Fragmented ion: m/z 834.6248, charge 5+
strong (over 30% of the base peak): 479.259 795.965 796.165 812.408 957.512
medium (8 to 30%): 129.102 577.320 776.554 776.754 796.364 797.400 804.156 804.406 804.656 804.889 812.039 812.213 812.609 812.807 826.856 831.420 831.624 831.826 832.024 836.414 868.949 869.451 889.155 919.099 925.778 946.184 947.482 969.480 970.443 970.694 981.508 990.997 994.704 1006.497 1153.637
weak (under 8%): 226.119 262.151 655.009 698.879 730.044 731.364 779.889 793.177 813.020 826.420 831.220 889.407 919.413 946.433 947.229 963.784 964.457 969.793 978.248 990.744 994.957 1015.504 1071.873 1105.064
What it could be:
1. LPSSPEKDRLPETSGMEKPQPQPEDNKPVPAAAQKESR, 0.60
2. something else, 0.40
Precursor neutral mass: 4168.088 Da
Assigned peaks: [(262.151, "y2"), (957.512, "y9"), (479.259, "y9++"), (1153.637, "y11"), (577.320, "y11++"), (868.949, "y16++"), (981.508, "y18++"), (836.414, "b8-H2O"), (831.220, "precursor-NH3^5"), (831.420, "precursor-NH3^5 13C"), (831.624, "precursor-NH3^5 13C2"), (831.826, "precursor-NH3^5 13C3"), (869.451, "y16++ 13C")]

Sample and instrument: The sample material stems from Akkermansia muciniphila ATCC BAA-835. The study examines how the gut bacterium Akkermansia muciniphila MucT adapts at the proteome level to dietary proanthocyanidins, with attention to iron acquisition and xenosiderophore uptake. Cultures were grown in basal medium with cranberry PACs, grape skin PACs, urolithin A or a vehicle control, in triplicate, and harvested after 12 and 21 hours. Digestion: trypsin. Fragmentation by HCD; spectra measured on Orbitrap Exploris 480.